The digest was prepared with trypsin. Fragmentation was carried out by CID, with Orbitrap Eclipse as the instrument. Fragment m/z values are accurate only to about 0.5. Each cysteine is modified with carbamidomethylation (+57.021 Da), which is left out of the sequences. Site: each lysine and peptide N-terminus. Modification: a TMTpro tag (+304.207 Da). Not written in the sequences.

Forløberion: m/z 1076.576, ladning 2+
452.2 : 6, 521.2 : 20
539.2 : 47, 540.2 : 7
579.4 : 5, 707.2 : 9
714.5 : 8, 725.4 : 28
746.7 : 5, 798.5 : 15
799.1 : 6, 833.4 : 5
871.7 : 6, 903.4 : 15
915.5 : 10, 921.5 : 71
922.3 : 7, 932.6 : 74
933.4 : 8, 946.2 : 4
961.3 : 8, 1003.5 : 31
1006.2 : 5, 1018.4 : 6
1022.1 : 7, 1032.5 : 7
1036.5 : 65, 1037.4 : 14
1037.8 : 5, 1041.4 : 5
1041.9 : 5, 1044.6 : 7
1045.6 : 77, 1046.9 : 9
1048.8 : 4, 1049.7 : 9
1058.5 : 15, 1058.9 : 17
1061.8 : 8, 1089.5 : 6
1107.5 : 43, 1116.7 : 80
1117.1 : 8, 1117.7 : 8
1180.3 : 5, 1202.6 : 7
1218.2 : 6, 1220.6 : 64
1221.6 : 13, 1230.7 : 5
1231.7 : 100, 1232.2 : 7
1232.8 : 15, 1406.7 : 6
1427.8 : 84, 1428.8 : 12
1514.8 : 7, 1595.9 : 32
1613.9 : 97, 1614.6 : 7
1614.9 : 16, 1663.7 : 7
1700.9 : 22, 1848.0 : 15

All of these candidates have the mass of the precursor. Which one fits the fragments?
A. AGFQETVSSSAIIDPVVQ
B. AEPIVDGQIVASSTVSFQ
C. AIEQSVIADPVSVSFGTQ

Option C.

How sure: 0.99
Fragment matches:
| m/z | ion |
|---|---|
| 1231.7 | b9 |
| 1613.9 | b13 |
| 1427.8 | b11 |
| 1116.7 | b8 |
| 1045.6 | b7 |
| 932.6 | b6 |
| 921.5 | y9 |
| 1036.5 | y10 |
| 1220.6 | y12 |
| 539.2 | y5 |
| 1107.5 | y11 |
| 1595.9 | b13-H2O |
| 725.4 | y7 |
| 1700.9 | b14 |
| 521.2 | y5-H2O |
| 903.4 | y9-H2O |
| 1848.0 | b15 |
| 1037.4 | y10 13C |
| 1221.6 | y12 13C |
| 1428.8 | b11 13C |
| 915.5 | b6-NH3 |
| 933.4 | b6 13C |
| 1514.8 | b12 |
| 540.2 | y5 13C |
| 922.3 | y9 13C |
| 1202.6 | y12-H2O |
| 1663.7 | y16 |
| 452.2 | y4 |
| 1089.5 | y11-H2O |
| 1406.7 | y14 |
| 1018.4 | y10-H2O |
| 833.4 | b5 |